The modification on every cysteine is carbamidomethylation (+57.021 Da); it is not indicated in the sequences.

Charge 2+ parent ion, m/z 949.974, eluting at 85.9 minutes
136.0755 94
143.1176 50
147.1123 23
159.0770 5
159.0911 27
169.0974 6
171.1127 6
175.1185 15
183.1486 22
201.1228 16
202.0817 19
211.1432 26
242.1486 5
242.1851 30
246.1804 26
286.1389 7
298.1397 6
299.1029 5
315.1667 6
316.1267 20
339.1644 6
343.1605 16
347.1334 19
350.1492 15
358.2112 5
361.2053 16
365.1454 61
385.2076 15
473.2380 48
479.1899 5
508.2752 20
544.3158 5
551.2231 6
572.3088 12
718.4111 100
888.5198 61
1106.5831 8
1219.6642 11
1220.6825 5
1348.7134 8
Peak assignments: 136.0755: immonium Y; 143.1176: int(GL-CO); 147.1123: y1+; 159.0911: immonium W; 171.1127: int(GL); 183.1486: int(LP-CO); 202.0817: b2+; 211.1432: int(LP); 246.1804: y2+; 316.1267: int(WE); 347.1334: b3-H2O+; 350.1492: int(YW); 358.2112: int(PLF); 361.2053: y3+; 365.1454: b3+; 473.2380: int(PLFD); 479.1899: int(YWE); 508.2752: y4+; 551.2231: b4+; 572.3088: int(PLFDV); 718.4111: y6+; 888.5198: y8+; 1106.5831: y9+; 1219.6642: y10+; 1348.7134: y11+
Plausible peptides:
- NSYWELW(+31.99)GLPLFDVK (confidence 90%)
Mods: dioxidation on W7
Monoisotopic mass: 1897.9251 Da
Share of listed intensity explained: 83%
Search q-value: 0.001
Species: Phaeodactylum tricornutum
Observed mass: 1897.933 Da
Stretches of unproven order: N1-S2, G8-L9, P10-L11

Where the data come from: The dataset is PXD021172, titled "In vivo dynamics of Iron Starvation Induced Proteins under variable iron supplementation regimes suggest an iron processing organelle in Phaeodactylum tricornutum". Taxonomy: Phaeodactylum tricornutum. The digesting enzyme was trypsin. The instrument was Q Exactive Plus.